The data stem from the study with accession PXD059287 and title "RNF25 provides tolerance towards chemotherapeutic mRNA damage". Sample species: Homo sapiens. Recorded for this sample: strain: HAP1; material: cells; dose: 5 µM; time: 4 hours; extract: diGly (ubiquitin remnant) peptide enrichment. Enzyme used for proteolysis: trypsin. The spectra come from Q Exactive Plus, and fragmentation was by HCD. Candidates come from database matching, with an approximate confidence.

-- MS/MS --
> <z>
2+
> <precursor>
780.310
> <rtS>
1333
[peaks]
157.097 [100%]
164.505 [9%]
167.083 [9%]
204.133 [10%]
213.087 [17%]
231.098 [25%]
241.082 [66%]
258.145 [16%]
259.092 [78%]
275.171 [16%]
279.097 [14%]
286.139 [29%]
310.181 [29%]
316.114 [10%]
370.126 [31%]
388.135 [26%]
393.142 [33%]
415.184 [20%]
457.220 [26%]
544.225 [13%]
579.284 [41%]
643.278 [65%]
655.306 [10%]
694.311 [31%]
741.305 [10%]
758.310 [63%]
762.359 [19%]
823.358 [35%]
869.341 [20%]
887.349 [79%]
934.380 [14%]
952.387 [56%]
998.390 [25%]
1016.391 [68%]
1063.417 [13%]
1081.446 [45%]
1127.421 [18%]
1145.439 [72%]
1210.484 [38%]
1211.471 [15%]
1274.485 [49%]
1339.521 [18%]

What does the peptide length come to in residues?
It contains 13 residues.

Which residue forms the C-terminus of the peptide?
E, that is, glutamate.

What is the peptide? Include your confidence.
- GVEEEEEDGEM(ox)R(+6)E, probability 0.99

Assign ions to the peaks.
[(157.097, "b2"), (231.098, "internal EE-CO"), (241.082, "internal EE-H2O"), (258.145, "a3"), (259.092, "internal EE"), (286.139, "b3"), (310.181, "y2"), (370.126, "internal EEE-H2O"), (388.135, "internal EEE"), (415.184, "b4"), (457.220, "y3"), (544.225, "b5"), (579.284, "y5-CH4SO"), (643.278, "y5"), (694.311, "y6-CH4SO"), (758.310, "y6"), (823.358, "y7-CH4SO"), (869.341, "y7-H2O"), (887.349, "y7"), (998.390, "y8-H2O"), (1016.391, "y8"), (1127.421, "y9-H2O"), (1145.439, "y9"), (1210.484, "y10-CH4SO"), (1274.485, "y10"), (1339.521, "y11-CH4SO")]

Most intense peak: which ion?
m/z 157.097 = b2; the first 2 residues (GV), charge 1+.

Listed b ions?
b2, b3, b4 and b5.